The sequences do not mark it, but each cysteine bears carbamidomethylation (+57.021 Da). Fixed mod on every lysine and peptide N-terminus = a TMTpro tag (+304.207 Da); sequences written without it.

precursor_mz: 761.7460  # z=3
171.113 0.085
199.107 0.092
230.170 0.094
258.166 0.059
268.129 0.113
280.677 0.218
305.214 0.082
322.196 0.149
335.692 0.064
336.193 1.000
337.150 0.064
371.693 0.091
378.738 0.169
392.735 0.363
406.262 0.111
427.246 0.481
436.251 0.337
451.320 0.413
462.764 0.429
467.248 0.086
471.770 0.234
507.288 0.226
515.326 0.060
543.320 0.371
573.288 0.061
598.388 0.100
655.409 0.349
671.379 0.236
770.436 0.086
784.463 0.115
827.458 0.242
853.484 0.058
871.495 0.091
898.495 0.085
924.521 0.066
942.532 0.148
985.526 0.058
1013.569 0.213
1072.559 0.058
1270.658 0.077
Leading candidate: THQISAAPTSSAGDGFK (near certain)
Elemental formula: C87[13C]14H161N23[15N]4O32 | Error: +0.4 ppm | Cleavages seen: 15 of 16 | Stretches of unproven order: P8-T9
Annotated peaks:
int PT-CO	171.113
int PT	199.107
intact tag	305.214
b3²⁺	336.193
b4²⁺	392.735
b1	406.262
b5-H2O²⁺	427.246
b5²⁺	436.251
y1	451.320
b6-H2O²⁺	462.764
b6²⁺	471.770
b7²⁺	507.288
a2	515.326
b2	543.320
y2	598.388
y3	655.409
b3	671.379
y4	770.436
b4	784.463
y5	827.458
b5-H2O	853.484
b5	871.495
y6	898.495
b6-H2O	924.521
b6	942.532
y7	985.526
b7	1013.569
y8	1072.559
y10	1270.658

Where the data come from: The sample originates from Rattus norvegicus. Conditions of this sample: material: whole brain. Digestion protease: trypsin. Fragment spectra were generated by HCD and measured on Orbitrap Fusion.